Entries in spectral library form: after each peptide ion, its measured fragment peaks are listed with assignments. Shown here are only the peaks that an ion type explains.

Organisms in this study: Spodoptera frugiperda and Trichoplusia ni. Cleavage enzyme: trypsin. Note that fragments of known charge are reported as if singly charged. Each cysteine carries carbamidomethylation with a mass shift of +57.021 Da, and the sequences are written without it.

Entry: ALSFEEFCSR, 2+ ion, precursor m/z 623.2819
120.081=793 imm. F
133.043=152 imm. C(cam)
157.134=3906 a2
173.127=144 internal LS-CO
175.119=209 y1
185.129=1987 b2
201.123=136 internal LS
207.113=2396 internal SF-CO
235.108=817 internal SF
249.123=171 internal FE-CO
254.150=712 b3-H2O
259.092=137 internal EE
262.150=428 y2
272.160=531 b3
277.119=110 internal FE
364.152=255 internal SFE
401.222=141 b4-H2O
405.153=157 y3-NH3
422.182=712 y3
569.250=2358 y4
698.293=3562 y5
809.329=397 y6-H2O
827.335=5542 y6
974.406=3813 y7
1043.425=403 y8-H2O
1061.437=10000 y8
Confidence: 99%

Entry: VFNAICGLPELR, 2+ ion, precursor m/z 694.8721
120.081=611 imm. F
175.120=500 y1
186.087=561 internal NA
219.149=1927 a2
247.144=778 b2
288.203=608 y2
299.172=607 internal NAI
333.156=655 internal FNA
361.189=2379 b3
432.224=1436 b4
514.300=2489 y4
684.405=2705 y6
844.438=10000 y7
957.515=2705 y8
1028.550=1880 y9
1142.591=3276 y10
Confidence: 99%

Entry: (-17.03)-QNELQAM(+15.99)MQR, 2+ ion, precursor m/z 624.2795
175.119=3567 y1
226.082=2085 b2
303.177=1334 y2
327.131=2019 a3
338.099=2283 b3-NH3
355.125=8384 b3
434.218=2823 y3
440.215=577 a4
468.211=2349 b4
517.254=1934 y4-CH4SO
581.255=2978 y4
588.292=6911 y5-CH4SO
596.271=580 b5
652.292=10000 y5
667.305=1504 b6
716.352=4796 y6-CH4SO
763.320=2097 y6-NH3
780.350=7519 y6
829.434=419 y7-CH4SO
893.433=1091 y7
Confidence: 98%